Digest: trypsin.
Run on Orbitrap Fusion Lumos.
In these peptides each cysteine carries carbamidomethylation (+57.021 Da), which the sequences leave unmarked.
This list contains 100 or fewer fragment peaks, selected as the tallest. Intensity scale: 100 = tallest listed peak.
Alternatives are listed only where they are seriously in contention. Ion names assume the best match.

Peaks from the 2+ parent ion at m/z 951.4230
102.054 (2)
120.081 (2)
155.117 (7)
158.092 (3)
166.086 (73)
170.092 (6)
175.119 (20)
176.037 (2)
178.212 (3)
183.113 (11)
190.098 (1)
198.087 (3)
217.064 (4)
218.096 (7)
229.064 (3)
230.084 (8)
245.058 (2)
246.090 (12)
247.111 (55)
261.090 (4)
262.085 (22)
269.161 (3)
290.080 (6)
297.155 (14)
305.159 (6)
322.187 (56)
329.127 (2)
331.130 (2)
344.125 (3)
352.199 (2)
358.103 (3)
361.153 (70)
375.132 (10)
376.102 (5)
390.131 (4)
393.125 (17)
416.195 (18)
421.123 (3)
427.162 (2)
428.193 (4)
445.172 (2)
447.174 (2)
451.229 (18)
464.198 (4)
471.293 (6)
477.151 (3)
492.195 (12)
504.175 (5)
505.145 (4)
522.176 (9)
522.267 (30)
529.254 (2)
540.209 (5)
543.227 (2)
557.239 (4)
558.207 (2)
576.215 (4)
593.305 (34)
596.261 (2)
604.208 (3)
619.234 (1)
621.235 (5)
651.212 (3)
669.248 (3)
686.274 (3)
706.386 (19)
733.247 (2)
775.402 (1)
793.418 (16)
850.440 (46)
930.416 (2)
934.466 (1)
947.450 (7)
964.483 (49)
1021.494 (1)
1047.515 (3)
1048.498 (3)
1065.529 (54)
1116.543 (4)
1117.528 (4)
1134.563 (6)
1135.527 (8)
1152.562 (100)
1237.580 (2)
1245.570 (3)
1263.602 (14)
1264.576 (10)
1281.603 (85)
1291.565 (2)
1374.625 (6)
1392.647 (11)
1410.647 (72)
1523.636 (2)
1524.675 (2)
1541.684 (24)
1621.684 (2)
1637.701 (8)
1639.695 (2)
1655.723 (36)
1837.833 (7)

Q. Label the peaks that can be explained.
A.
- 175.12: y1+ +R
- 322.19: y2+ +F
- 451.23: y3+ +E
- 522.27: y4+ +A
- 593.31: y5+ +A
- 706.39: y6+ +L
- 793.42: y7+ +S
- 850.44: y8+ +G
- 964.48: y9+ +N
- 1065.53: y10+ +T
- 1152.56: y11+ +S
- 1281.60: y12+ +E
- 1410.65: y13+ +E
- 1541.68: y14+ +M
- 1655.72: y15+ +N
- 247.11: b2+ +VM(ox)
- 361.15: b3+ +N
- 492.20: b4+ +M
- 621.24: b5+ +E
- 158.09: y1-NH3+
- 305.16: y2-NH3+
- 775.40: y7-H2O+
- 947.45: y9-NH3+
- 1047.52: y10-H2O+
- 1048.50: y10-NH3+
- 1135.53: y11-NH3+
- 1263.60: y12-H2O+
- 1264.58: y12-NH3+
- 1392.65: y13-H2O+
- 183.11: b2-CH4SO+
- 297.16: b3-CH4SO+
- 344.13: b3-NH3+
- 428.19: b4-CH4SO+
- 557.24: b5-CH4SO+
- 604.21: b5-NH3+
- 733.25: b6-NH3+
- 464.20: a4+
- 218.10: int NM-CO
- 246.09: int NM
- 261.09: int ME
- 262.09: int M(ox)N
- 375.13: int NME
- 390.13: int MEE
- 393.13: int M(ox)NM
- 447.17: int EEST
- 504.18: int NMEE
- 102.05: imm E
- 120.08: imm F

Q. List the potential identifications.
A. {"VM(ox)NMEESTNGSLAAEFR": 0.99}